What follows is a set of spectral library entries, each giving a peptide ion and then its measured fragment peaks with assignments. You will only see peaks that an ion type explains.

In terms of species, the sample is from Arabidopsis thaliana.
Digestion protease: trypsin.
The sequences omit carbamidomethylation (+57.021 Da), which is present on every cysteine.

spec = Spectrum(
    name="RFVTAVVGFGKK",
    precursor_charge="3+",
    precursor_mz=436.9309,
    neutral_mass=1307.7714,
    data=[
    (147.113,112,"y(1)"),
    (186.124,205,"GK internal"),
    (243.643,25,"b(4)-H2O^2"),
    (268.665,44,"y(5)^2"),
    (275.208,30,"y(2)"),
    (279.163,51,"b(5)-H2O^2"),
    (318.200,99,"y(6)^2"),
    (332.230,129,"y(3)"),
    (371.229,74,"VTAV internal"),
    (403.247,72,"b(3)"),
    (479.300,129,"y(4)"),
    (486.283,149,"b(4)-H2O"),
    (504.294,173,"b(4)"),
    (536.318,648,"y(5)"),
    (547.336,247,"a(5)"),
    (575.330,999,"b(5)"),
    (635.388,496,"y(6)"),
    (646.404,316,"a(6)"),
    (674.398,601,"b(6)"),
    (734.464,57,"y(7)")
]
)
Confidence: secure, 99%